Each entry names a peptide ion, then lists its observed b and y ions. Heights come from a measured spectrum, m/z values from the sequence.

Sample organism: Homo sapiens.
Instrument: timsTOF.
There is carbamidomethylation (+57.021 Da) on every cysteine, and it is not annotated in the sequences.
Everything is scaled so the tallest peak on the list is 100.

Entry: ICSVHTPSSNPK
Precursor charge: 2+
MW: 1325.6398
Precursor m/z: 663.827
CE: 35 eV
# m/z  INTENSITY  Ion
244.166  75  y2
274.122  63  b2
460.222  56  b4
597.281  44  b5
629.325  100  y6
698.329  92  b6
730.373  68  y7
867.432  98  y8
882.414  75  b8
966.500  52  y9
969.446  26  b9
1053.532  48  y10
1083.489  27  b10
$$$$

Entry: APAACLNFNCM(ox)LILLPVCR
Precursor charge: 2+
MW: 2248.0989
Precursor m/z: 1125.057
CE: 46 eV
# m/z  INTENSITY  Ion
434.218  99  y3
471.202  27  b5
531.271  100  y4
584.286  43  b6
644.355  41  y5
698.329  47  b7
757.439  69  y6
845.397  36  b8
870.523  47  y7
983.607  35  y8
1119.471  24  b10
1404.716  17  y11
1492.675  31  b13
$$$$

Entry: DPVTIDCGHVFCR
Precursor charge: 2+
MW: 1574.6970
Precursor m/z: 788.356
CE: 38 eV
# m/z  INTENSITY  Ion
213.087  36  b2
312.155  52  b3
335.150  53  y2
413.203  65  b4
482.218  100  y3
526.287  49  b5
581.286  14  y4
641.314  63  b6
718.345  58  y5
775.367  83  y6
935.397  20  y7
995.425  23  b9
1050.424  48  y8
1094.494  14  b10
1163.508  57  y9
1264.556  18  y10
1363.625  16  y11
1401.593  28  b12
$$$$

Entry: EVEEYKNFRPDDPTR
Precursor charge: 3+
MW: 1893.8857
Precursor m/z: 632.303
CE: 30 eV
# m/z  INTENSITY  Ion
358.161  47  b3
373.219  100  y3
488.246  27  y4
502.251  27  y8^2+
559.273  72  y9^2+
603.273  42  y5
623.320  55  y10^2+
650.267  24  b5
700.326  16  y6
704.331  53  b11^2+
704.852  53  y11^2+
761.844  52  b12^2+
769.373  54  y12^2+
810.370  46  b13^2+
833.895  13  y13^2+
883.429  18  y14^2+
$$$$

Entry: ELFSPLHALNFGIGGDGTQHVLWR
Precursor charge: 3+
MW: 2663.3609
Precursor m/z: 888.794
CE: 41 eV
# m/z  INTENSITY  Ion
361.198  58  y2
390.202  30  b3
470.262  35  y7^2+
474.282  38  y3
477.234  47  b4
498.772  57  y8^2+
556.286  39  y9^2+
561.801  60  b10^2+
573.351  100  y4
584.797  64  y10^2+
613.307  92  y11^2+
663.846  84  b12^2+
669.849  78  y12^2+
687.371  16  b6
698.360  61  y13^2+
710.410  46  y5
748.898  89  b14^2+
771.894  53  y14^2+
824.430  44  b7
838.468  30  y6
863.433  43  b17^2+
885.458  42  y16^2+
895.467  49  b8
913.957  23  b18^2+
920.976  43  y17^2+
939.516  22  y7
989.506  43  y18^2+
996.537  46  y8
1008.551  18  b9
1046.516  36  b20^2+
1094.574  40  y20^2+
1096.050  27  b21^2+
1111.564  40  y9
1122.594  26  b10
1138.090  32  y21^2+
1152.592  24  b22^2+
1168.586  17  y10
1211.624  84  y22^2+
1225.607  39  y11
1268.166  63  y23^2+
1326.684  29  b12
1338.691  42  y12
1395.713  29  y13
1496.790  22  b14
1553.811  35  b15
$$$$

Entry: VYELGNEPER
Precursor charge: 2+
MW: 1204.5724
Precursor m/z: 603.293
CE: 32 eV
# m/z  INTENSITY  Ion
392.182  43  b3
401.214  65  y3
644.300  38  y5
701.321  63  y6
814.405  85  y7
943.448  28  y8
1106.511  100  y9
$$$$

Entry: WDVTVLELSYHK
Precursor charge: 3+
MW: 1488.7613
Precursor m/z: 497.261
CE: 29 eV
# m/z  INTENSITY  Ion
284.172  90  y2
401.182  63  b3
447.235  46  y3
502.230  45  b4
534.267  73  y4
601.298  40  b5
647.351  66  y5
776.394  100  y6
843.425  49  b7
889.478  95  y7
$$$$

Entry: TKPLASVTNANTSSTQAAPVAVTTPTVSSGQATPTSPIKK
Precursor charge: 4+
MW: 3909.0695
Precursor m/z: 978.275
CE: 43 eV
# m/z  INTENSITY  Ion
485.345  45  y4
737.381  44  b15^2+
770.477  34  y7
836.929  100  b17^2+
872.447  42  b18^2+
986.042  43  y20^2+
1035.576  31  y21^2+
1084.102  78  y22^2+
1119.621  29  y23^2+
1155.139  31  y24^2+
1198.643  34  b12
1285.675  30  b13
$$$$

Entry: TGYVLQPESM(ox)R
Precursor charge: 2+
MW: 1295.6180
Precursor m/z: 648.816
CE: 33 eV
# m/z  INTENSITY  Ion
322.140  74  b3
421.208  100  b4
534.292  75  b5
635.282  71  y5
662.351  48  b6
763.340  58  y6
876.424  64  y7
975.478  26  b9
975.493  40  y8
$$$$

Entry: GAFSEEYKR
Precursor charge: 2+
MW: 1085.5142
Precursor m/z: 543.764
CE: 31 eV
# m/z  INTENSITY  Ion
276.134  28  b3
303.214  20  y2
363.166  22  b4
466.277  53  y3
492.209  15  b5
595.320  25  y4
621.251  16  b6
724.362  69  y5
811.394  100  y6
912.410  13  b8
958.463  32  y7
$$$$

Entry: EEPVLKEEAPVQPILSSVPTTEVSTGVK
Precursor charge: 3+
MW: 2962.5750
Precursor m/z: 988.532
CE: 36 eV
# m/z  INTENSITY  Ion
404.250  40  y4
491.282  43  y5
509.774  58  y10^2+
559.309  90  y11^2+
568.298  28  b5
590.351  31  y6
675.351  44  b12^2+
696.393  53  b6
719.393  50  y7
723.877  26  b13^2+
780.419  40  b14^2+
807.951  45  y16^2+
820.441  24  y8
836.961  50  b15^2+
871.980  70  y17^2+
880.477  34  b16^2+
921.489  43  y9
921.515  24  y18^2+
923.993  31  b17^2+
954.478  42  b8
970.041  78  y19^2+
973.528  88  b18^2+
1018.542  85  y10
1022.054  62  b19^2+
1025.515  100  b9
1117.610  20  y11
1123.102  24  b21^2+
1187.623  31  b22^2+
1198.650  23  y23^2+
1204.642  35  y12
1221.636  32  b11
1237.157  17  b23^2+
1291.674  14  y13
1349.695  30  b12
1404.758  16  y14
$$$$

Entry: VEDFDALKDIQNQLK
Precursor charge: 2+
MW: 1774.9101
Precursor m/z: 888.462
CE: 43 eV
# m/z  INTENSITY  Ion
260.197  23  y2
344.145  46  b3
388.255  27  y3
502.298  44  y4
606.241  37  b5
630.357  40  y5
677.278  26  b6
743.441  44  y6
790.362  29  b7
858.468  27  y7
986.563  100  y8
1033.484  25  b9
1099.647  26  y9
1146.568  37  b10
1170.684  21  y10
1274.626  27  b11
1547.806  19  y13
1629.812  22  b14
$$$$